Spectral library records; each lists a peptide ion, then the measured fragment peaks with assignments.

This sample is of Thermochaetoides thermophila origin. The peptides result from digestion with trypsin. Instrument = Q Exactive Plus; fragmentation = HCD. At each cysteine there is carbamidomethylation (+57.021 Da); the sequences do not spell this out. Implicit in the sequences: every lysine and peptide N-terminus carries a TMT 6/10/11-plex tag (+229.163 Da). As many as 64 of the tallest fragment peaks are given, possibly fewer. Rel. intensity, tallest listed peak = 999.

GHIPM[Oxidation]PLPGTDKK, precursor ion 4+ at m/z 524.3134
110.071 17 Imm-H
153.102 32
173.463 16
173.472 16
175.119 13
181.097 22
183.149 51
230.170 59 intact tag
245.095 127 int. PM[Oxidation]
248.180 62
269.170 35 b3++
288.203 20
317.696 68 b4++
359.215 53
367.269 67 y2++
368.565 25 y6+++
376.275 37 y1
390.713 15
391.214 265 b5++
396.254 25 a2
424.250 205 b2
427.236 27
439.740 24 b6++
450.286 30
455.230 18 int. IPM[Oxidation]P
469.296 24
471.775 13
473.328 15
482.285 42
503.818 38 y5++
508.314 50 prec-CH4SO++++
508.565 50 prec-CH4SO++++ M+1
509.339 64 a3
519.973 13 y10+++
520.306 16 y10+++ M+1
527.284 19
536.331 15
537.334 344 b3
543.341 13 y6-H2O++
551.843 84
552.344 999 y6++
561.296 14
562.804 21
573.344 17
608.886 42 y7++
643.380 30
656.911 24
657.412 253 y8++
661.886 16
698.936 13
706.911 23
707.400 15
709.409 14
717.423 27 b5-CH4SO
781.421 53 b5
801.453 13
820.387 17
931.546 13
946.556 18
947.558 23
948.565 55
949.564 90
1103.682 29 y6
1159.696 15
Certainty: 99%

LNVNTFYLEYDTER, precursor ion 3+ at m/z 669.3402
110.071 41
120.080 948 Imm-F
136.075 851 Imm-Y
173.468 102
175.118 262 y1
198.087 60
215.138 62 int. LE-CO
221.128 63
230.169 132 intact tag
243.133 68 int. LE
248.180 220
249.159 137 int. YL-CO
277.154 67 int. YL
283.143 66
295.694 44
304.160 65 y2
335.707 46
343.253 91 b1
363.227 76
376.274 93
377.225 297
386.231 227
405.208 458 y3
436.762 158
437.257 126
450.760 61
457.296 387 b2
503.208 49 y4-NH3
520.235 234 y4
522.275 46
528.369 114 a3
556.364 480 b3
607.365 59
635.359 64
642.412 66
683.298 725 y5
685.408 41
687.350 49
708.361 40
720.447 77
727.423 127
743.460 142 a5
753.444 545 b5-H2O
770.452 54
771.455 999 b5
776.370 42
794.330 147 y6-H2O
812.341 991 y6
872.525 41
873.504 49
874.502 66
879.479 77
890.528 165 a6
900.513 118 b6-H2O
901.503 111 b6-NH3
918.523 748 b6
925.424 905 y7
926.007 50
1017.511 43
1053.592 58 a7
1064.562 58 b7-NH3
1081.586 243 b7
1088.487 824 y8
1235.553 114 y9
Certainty: 99%

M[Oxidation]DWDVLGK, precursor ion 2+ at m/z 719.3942
136.075 11
183.149 11
230.170 70 intact tag
248.180 19
313.207 10
374.222 21
376.275 33 y1
377.205 11 b1
428.233 50 b2-CH4SO
433.296 44 y2
489.359 11
492.231 16 b2
516.311 13
538.273 13
546.380 37 y3
618.873 10
645.449 62 y4
659.371 11
686.893 81
687.394 999 prec-CH4SO++
711.881 15
729.339 67 b4-CH4SO
730.413 11
760.476 25 y5
793.338 20 b4
828.406 23 b5-CH4SO
941.492 23 b6-CH4SO
946.555 50 y6
998.512 10 b7-CH4SO
1061.582 24 y7
1144.616 17
1216.656 42
1218.664 52
1219.665 65
1282.662 12
1283.660 15
Certainty: 99%

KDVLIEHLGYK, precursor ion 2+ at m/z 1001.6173
110.071 82 Imm-H
111.290 153
111.295 96
111.346 172
111.351 81
138.054 52
173.466 999
176.158 53
188.158 53
204.086 63
230.169 757 intact tag
235.120 52
248.180 375
376.274 276 y1
377.951 54
397.345 60
397.396 53
399.977 51
448.237 87
539.339 139 y2
559.433 69 a1
578.868 68 b6++
587.426 134 b1
593.569 49
596.359 464 y3
629.652 52
647.399 112 b7++
679.410 52
702.453 404 b2
704.442 58
709.441 212 y4
783.749 51
801.523 169 b3
813.981 62 b10++
818.643 49
846.501 299 y5
914.608 331 b4
922.554 67
923.058 208
950.566 49
957.517 50
975.545 239 y6
980.797 50
992.612 240 prec-H2O++
1027.691 265 b5
1088.631 192 y7
1096.159 58
1101.588 102
1128.725 53
1140.578 64
1156.732 415 b6
1201.710 110 y8
1250.748 52
1265.803 55 a7
1293.790 249 b7
1300.781 154 y9
1406.867 212 b8
1415.808 147 y10
1463.884 74 b9
1464.884 81 b9 M+1
1598.954 59
1599.996 57
1845.115 206
1931.308 75
Certainty: 99%

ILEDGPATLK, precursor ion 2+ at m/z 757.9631
110.071 334
120.080 122
136.075 302
149.541 69
149.548 89
149.554 236
149.562 126
149.568 118
149.574 63
159.091 55
173.471 86
175.119 184
230.170 999 intact tag
248.180 601
273.211 74
301.206 127
315.258 195 a1
343.253 426 b1
365.239 101
376.275 617 y1
386.259 96
443.280 98
456.337 212 b2
473.328 56
475.342 85
489.358 164 y2
513.359 108
571.343 186
573.351 94
577.334 56
585.380 201 b3
590.405 124 y3
660.431 145
672.422 200
674.866 60
700.408 803 b4
732.446 62
748.957 198 prec-H2O++
785.503 202
788.411 105
790.417 71
815.518 828 y6
828.440 252
855.945 92
869.939 99
925.522 139 b7
930.545 195 y7
948.006 108
956.516 105
985.026 128
1008.554 57 b8-H2O
1009.594 107
1011.499 111
1020.546 95
1026.566 83 b8
1059.588 208 y8
1139.654 75 b9
1172.670 357 y9
1213.740 137
1285.755 112
1292.712 132
1356.810 85
1357.799 364
1358.800 426
Certainty: 99%